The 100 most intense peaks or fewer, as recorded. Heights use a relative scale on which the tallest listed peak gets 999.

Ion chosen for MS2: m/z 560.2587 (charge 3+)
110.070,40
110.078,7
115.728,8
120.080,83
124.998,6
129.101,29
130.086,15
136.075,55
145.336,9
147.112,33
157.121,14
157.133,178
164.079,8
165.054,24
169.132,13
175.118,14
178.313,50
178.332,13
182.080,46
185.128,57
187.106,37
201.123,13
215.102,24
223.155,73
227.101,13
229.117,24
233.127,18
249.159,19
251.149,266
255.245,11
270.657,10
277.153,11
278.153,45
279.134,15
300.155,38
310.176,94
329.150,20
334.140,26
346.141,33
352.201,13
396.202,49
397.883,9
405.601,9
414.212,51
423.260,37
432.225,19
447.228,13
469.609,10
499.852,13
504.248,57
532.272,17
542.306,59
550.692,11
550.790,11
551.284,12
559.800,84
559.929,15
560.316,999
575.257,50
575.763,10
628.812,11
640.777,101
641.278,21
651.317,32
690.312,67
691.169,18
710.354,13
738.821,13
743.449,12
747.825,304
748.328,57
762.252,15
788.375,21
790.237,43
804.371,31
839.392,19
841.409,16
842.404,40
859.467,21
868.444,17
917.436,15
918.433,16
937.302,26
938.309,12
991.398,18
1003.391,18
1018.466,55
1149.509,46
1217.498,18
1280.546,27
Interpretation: ALDVMMTEHFPEMK [0.99]
Molecular formula: C73H115N17O22S3; Bond coverage: 11 of 13; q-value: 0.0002; Order taken from the database: T7-E8, P11-E12
Assignments: y12(2+) at 747.825 | a2 at 157.133 | y10(2+) at 640.777 | Imm-F at 120.080 | y11(2+) at 690.312 | b2 at 185.128 | y12(2+) isotope at 748.328 | y4 at 504.248 | y8 at 1018.466 | y9(2+) at 575.257 | y9 at 1149.509 | y2 at 278.153 | Imm-H at 110.070 | b3 at 300.155 | DV-CO internal at 187.106 | DVM internal at 346.141 | y1 at 147.112 | y5 at 651.317 | y13(2+) at 804.371 | y1-H2O at 129.101 | y10 at 1280.546 | DV internal at 215.102 | LD internal at 229.117 | y6 at 788.375 | y10(2+) isotope at 641.278 | y1-NH3 at 130.086 | PE internal at 227.101 | LD-CO internal at 201.123 | y12-H2O(2+) at 738.821 | y9(2+) isotope at 575.763

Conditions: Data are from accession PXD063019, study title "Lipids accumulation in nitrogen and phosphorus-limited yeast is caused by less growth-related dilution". The study covers Yarrowia lipolytica and Rhodotorula toruloides. Conditions of this sample: strain: IFO0880; material: cells; method: label-free data-dependent acquisition, Orbitrap Fusion Lumos. Digested with trypsin. Fragmentation mode: HCD.